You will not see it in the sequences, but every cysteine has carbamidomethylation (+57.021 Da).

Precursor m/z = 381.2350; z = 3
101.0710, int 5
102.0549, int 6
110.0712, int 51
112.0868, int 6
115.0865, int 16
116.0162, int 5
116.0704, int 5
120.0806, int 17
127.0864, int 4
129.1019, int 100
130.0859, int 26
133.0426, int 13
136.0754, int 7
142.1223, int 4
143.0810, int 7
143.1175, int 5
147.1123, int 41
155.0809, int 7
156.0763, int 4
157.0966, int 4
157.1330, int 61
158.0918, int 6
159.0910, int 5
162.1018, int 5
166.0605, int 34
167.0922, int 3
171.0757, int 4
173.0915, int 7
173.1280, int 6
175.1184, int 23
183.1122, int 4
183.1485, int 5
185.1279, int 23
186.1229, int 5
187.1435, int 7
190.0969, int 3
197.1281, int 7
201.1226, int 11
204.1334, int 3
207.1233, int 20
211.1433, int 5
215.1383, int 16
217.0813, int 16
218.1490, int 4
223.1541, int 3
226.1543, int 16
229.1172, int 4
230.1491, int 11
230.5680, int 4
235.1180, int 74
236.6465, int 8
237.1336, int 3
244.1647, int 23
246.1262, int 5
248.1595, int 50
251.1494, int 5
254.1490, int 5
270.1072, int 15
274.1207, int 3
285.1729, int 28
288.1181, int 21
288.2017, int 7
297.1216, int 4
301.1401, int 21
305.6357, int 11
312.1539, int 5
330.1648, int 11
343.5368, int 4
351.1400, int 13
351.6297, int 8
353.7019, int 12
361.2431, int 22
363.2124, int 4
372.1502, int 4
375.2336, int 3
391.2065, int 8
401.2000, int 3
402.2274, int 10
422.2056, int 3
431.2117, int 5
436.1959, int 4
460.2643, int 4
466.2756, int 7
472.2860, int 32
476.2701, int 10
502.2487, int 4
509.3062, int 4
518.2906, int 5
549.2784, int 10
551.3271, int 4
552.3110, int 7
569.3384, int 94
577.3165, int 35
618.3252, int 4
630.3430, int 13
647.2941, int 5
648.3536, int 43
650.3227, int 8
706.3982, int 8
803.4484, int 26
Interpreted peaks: y1 at 175.1184 | y3 at 375.2336 | y4 at 472.2860 | y4(2+) at 236.6465 | y5 at 569.3384 | y5(2+) at 285.1729 | y6 at 706.3982 | y6(2+) at 353.7019 | y7 at 803.4484 | y7(2+) at 402.2274 | y8(2+) at 466.2756 | y9(3+) at 343.5368 | b2 at 211.1433 | y1-NH3 at 158.0918 | y5-H2O at 551.3271 | y5-NH3 at 552.3110 | a2 at 183.1485 | int. KPH at 363.2124 | int. PKPH at 460.2643 | imm H at 110.0712 | imm R-NH3 at 112.0868
Shortlist:
1) IPKPHPPLSR - 0.90
PTMs: none
Formula: C53H88N16O12
Monoisotopic mass: 1140.6768 Da
Intensity explained: 25%
Bond coverage: 8 of 9
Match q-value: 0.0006

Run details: The sample material stems from Rattus norvegicus. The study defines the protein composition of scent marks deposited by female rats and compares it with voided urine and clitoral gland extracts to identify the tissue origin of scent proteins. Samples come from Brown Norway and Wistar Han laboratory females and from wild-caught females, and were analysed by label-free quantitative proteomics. Sample details: method: nanoLC-MS/MS, data-dependent acquisition, label-free. Proteins were proteolysed with trypsin.